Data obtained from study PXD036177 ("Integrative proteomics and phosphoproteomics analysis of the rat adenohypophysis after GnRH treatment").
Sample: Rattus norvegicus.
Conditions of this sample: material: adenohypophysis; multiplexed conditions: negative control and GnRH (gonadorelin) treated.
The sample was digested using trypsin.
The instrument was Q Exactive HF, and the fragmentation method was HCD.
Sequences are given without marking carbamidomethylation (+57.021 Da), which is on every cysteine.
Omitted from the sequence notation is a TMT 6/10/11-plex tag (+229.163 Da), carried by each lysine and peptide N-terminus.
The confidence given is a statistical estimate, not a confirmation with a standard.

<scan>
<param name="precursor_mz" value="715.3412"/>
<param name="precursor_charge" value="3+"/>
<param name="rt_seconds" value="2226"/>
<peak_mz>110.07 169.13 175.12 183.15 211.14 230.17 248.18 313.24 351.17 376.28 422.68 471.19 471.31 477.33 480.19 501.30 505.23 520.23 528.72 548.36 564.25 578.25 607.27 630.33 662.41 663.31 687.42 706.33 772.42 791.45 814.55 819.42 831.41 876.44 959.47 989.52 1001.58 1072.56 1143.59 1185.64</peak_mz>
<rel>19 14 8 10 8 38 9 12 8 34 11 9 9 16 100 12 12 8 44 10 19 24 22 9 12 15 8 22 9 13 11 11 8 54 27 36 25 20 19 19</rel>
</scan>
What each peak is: 175.12 is y1, 520.23 is y4, 607.27 is y5, 706.33 is y6, 819.42 is y7, 876.44 is y8, 989.52 is y9, 1185.64 is y11, 505.23 is b2, 422.68 is b5++, 480.19 is b6++, 528.72 is b7++, 578.25 is b8++, 663.31 is b10++, 471.19 is b6-H2O++, 110.07 is Imm-H, 230.17 is whole tag
Putative IDs:
1. CDSHDDPVLGLVSGQCR - 99%
PTMs: only the fixed ones; Elemental formula: C84[13C]4H143N26[15N]O31S2; Monoisotopic mass: 2142.9989 Da; Explained intensity: 58%; Cleavages seen: 11 of 16; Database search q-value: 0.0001; Source protein: Laminin subunit beta-2 (Lamb2, P15800); Position in protein: 426-442; Protein's organism: Rattus norvegicus; Residues the ladder does not order: C1-D2, S3-D5, G14-C16
Probable co-eluting peptide: QNTEEAGLAPLENATK, charge 3, m/z 715.39; its peaks: 376.28 is y1, 477.33 is y2, 548.36 is y3, 791.45 is y5, 831.41 is b5, 959.47 is b7, 1001.58 is y7, 1143.59 is b9